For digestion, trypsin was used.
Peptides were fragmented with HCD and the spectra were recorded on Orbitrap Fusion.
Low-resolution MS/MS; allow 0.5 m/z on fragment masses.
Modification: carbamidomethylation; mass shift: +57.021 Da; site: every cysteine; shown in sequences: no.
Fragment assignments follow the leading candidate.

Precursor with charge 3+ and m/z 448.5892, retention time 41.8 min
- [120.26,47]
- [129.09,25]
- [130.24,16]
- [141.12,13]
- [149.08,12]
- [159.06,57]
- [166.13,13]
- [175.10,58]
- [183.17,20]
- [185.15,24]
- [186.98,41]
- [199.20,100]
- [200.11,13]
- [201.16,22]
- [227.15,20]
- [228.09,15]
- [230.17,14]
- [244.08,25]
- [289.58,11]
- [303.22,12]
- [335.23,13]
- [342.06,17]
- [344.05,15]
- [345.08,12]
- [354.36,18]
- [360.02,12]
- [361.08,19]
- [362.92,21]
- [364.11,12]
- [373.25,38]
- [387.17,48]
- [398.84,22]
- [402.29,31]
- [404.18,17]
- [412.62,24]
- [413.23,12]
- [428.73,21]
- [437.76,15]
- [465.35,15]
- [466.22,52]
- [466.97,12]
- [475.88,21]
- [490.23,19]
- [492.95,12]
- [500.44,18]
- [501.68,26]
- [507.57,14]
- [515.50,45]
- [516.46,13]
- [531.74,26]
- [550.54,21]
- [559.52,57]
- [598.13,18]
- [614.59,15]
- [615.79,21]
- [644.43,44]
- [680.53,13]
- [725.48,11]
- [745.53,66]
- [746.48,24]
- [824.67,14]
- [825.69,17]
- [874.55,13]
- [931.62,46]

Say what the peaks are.
m/z 175.10: y1 +R
m/z 303.22: y2 +K
m/z 402.29: y3 +V
m/z 515.50: y4 +L
m/z 644.43: y5 +E
m/z 745.53: y6 +T
m/z 373.25: y6^2+
m/z 874.55: y7 +E
m/z 437.76: y7^2+
m/z 931.62: y8 +G
m/z 466.22: y8^2+
m/z 559.52: y10^2+ +DA
m/z 615.79: y11^2+ +L
m/z 227.15: b2 +LL
m/z 413.23: b4 +DA
m/z 199.20: a2
m/z 516.46: y4 isotope
m/z 746.48: y6 isotope

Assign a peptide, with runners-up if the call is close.
LLDAGETELVKR
Certainty: confident, 99%

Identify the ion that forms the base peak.
Peak at m/z 199.20, assigned a2: the first 2 residues (LL), charge 1+, minus CO.